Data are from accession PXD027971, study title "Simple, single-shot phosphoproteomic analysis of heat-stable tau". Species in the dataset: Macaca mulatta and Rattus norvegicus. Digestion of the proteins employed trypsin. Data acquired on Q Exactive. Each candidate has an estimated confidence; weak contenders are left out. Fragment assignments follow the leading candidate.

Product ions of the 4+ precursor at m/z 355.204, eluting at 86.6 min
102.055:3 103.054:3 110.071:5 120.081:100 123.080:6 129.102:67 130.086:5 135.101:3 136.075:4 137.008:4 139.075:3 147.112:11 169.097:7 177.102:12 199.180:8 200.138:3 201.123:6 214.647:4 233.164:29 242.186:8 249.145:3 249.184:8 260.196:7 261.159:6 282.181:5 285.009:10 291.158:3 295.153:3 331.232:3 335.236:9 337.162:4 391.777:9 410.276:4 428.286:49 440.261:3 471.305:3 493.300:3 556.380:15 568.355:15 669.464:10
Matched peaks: 102.055 imm(E), 120.081 imm(F), 129.102 y1-18, 130.086 y1-17, 147.112 y1, 177.102 a2, 471.305 y4, 493.300 y9^2, 568.355 y5
First choice: GFVEFAAKPPARK
Reliability: probable
Modified residues: none | Backbone bonds with an ion: 4 of 12